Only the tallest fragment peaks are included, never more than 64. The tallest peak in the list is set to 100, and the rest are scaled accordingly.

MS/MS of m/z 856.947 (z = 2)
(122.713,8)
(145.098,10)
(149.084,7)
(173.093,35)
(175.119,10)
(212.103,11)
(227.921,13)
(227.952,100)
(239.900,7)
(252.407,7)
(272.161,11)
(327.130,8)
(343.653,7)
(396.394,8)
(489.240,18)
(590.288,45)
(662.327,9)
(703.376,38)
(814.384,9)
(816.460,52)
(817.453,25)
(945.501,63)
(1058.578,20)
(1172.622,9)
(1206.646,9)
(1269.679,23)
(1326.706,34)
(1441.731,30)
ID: TAVDGPNLELLTGQER (almost certain)
PTMs: none | Elemental formula: C72H121N21O27 | Calculated monoisotopic mass: 1711.8741 Da | Backbone bonds with an ion: 12 of 15 | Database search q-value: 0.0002 | Precursor neutral mass: 1711.879 Da
Explained peaks:
  145.10 a2
  173.09 b2
  175.12 y1
  212.10 PN internal
  272.16 b3
  489.24 y4
  590.29 y5
  703.38 y6
  816.46 y7
  945.50 y8
  1058.58 y9
  1172.62 y10
  1206.65 b12-18
  1269.68 y11
  1326.71 y12
  1441.73 y13

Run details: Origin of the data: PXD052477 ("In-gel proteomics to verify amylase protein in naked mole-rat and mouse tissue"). The study's record names Mus musculus and Heterocephalus glaber. Protease used: trypsin. Note that the data were acquired on Orbitrap Exploris 480 with HCD fragmentation.